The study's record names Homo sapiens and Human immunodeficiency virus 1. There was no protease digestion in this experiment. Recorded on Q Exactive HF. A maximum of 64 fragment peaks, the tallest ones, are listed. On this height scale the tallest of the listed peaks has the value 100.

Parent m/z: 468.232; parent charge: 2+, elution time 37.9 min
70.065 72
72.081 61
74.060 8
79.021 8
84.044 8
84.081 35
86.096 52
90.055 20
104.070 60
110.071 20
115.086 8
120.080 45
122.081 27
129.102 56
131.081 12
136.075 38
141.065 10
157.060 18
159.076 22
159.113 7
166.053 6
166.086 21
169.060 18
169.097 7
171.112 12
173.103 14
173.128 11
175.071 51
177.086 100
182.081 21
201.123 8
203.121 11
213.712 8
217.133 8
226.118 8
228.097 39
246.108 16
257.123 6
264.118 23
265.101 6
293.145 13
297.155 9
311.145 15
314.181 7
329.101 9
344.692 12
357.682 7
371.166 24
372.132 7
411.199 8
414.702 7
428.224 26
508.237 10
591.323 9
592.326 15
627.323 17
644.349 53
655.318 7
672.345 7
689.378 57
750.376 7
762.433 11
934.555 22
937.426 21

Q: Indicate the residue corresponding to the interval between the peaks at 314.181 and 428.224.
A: The peaks are 114.043 apart, matching asparagine (N) with residue mass 114.043.

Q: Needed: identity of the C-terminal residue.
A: A, alanine.

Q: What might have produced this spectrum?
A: ANKNPFSSA - almost certain

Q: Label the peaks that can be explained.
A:
70.065	imm. P
84.081	imm. K-NH3
90.055	y1
120.080	imm. F
159.076	y2-H2O
169.060	b2-NH3
177.086	y2
246.108	y3-H2O
264.118	y3
297.155	b3-NH3
314.181	b3
411.199	b4-NH3
414.702	b8-H2O²⁺
428.224	b4
508.237	y5
644.349	a6
655.318	b6-NH3
672.345	b6
750.376	y7